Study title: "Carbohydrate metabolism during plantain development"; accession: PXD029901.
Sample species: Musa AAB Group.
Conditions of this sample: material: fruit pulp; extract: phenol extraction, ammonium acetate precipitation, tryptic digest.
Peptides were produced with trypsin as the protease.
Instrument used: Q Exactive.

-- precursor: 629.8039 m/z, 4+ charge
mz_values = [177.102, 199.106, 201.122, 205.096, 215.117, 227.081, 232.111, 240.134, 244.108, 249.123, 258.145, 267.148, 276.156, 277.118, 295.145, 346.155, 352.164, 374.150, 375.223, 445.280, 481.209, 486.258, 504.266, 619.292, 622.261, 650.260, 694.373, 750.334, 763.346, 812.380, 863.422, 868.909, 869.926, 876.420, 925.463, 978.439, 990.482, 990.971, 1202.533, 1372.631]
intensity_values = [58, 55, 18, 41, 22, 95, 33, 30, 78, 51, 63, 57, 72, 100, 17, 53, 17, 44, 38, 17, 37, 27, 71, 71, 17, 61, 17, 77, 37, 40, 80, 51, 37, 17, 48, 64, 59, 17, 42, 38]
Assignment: WGFFEILNHGISHDLMDEVEK (prob. 99%)
Modified residues: none | Formula: C115H166N28O34S | Calculated monoisotopic mass: 2515.1842 Da | Mass error: +0.9 ppm | Share of listed intensity explained: 67% | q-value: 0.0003 | Residues the ladder does not order: W1-G2, F3-E5, N8-H9, G10-I11, S12-H13, E20-K21
Ions assigned: 276.156 -> y2 +EK | 375.223 -> y3 +V | 504.266 -> y4 +E | 619.292 -> y5 +D | 750.334 -> y6 +M | 863.422 -> y7 +L | 978.439 -> y8 +D | 1202.533 -> y10 +SH | 1372.631 -> y12 +GI | 812.380 -> y14^2 +NH | 868.909 -> y15^2 +L | 925.463 -> y16^2 +I | 244.108 -> b2 +WG | 258.145 -> y2-H2O | 486.258 -> y4-H2O | 481.209 -> y8-NH3^2 | 177.102 -> internal GF-CO | 201.122 -> internal IS | 205.096 -> internal GF | 249.123 -> internal FE-CO | 267.148 -> internal FF-CO | 277.118 -> internal FE | 295.145 -> internal FF | 352.164 -> internal GFF